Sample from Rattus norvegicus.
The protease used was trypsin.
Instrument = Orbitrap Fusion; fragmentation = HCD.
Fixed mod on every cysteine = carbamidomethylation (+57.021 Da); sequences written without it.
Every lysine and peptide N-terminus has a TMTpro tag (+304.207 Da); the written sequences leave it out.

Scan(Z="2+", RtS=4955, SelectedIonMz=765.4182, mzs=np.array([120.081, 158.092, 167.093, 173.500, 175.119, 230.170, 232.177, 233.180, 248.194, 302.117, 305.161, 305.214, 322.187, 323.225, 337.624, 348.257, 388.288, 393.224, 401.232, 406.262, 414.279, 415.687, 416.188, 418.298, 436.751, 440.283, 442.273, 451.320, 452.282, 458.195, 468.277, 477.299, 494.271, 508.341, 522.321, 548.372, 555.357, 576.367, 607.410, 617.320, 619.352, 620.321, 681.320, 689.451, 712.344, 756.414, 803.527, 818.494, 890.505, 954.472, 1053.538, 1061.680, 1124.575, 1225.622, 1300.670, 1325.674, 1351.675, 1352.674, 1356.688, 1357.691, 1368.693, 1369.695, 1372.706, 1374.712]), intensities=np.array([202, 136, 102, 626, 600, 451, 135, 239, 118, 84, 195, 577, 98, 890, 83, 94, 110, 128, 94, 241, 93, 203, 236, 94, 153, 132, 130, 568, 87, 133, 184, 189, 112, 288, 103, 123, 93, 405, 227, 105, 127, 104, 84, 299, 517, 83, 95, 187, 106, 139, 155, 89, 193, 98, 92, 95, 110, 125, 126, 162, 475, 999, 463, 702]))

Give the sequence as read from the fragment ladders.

In neutral form, the 2+ precursor at m/z 765.4182 has a mass of 1528.822 Da.

y ions in order from the C-terminus, measured from water plus a proton (19.018):
y1 175.119: +156.101 = R
y2 322.187: +147.068 = F
y3 393.224: +71.037 = A
y4 494.271: +101.047 = T
y6 712.344: +218.073 = a gap that fits A + M(+15.99), or M + S (order open)
y8 954.472: +242.128 = a gap that fits E + L/I (order open)
y9 1053.538: +99.066 = V
y10 1124.575: +71.037 = A
Between the last y ion and the whole peptide (MH+): 405.25 = T with the terminal +304.21

In the b series, reading runs from the N-terminus and begins at a proton (1.007):
b1 406.262: +405.255 = T with the terminal +304.21
b2 477.299: +71.037 = A
b3 576.367: +99.068 = V
b4 689.451: +113.084 = L/I
b5 818.494: +129.043 = E

That gives TAVLE<gap 218.073>TAFR; these steps do not settle the rest. L = Leu or Ile.

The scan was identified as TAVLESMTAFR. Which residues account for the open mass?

- SM: calculated 218.073, observed 218.073
Peptide mass: 1528.824 Da (calculated).

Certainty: secure, 99%
Assignments: 120.081 = imm F, 158.092 = y1-NH3, 175.119 = y1, 305.161 = y2-NH3, 305.214 = cleaved tag, 322.187 = y2, 393.224 = y3, 406.262 = b1, 477.299 = b2, 494.271 = y4, 548.372 = a3, 576.367 = b3, 689.451 = b4, 712.344 = y6, 756.414 = p-H2O^2+, 818.494 = b5, 954.472 = y8, 1053.538 = y9, 1124.575 = y10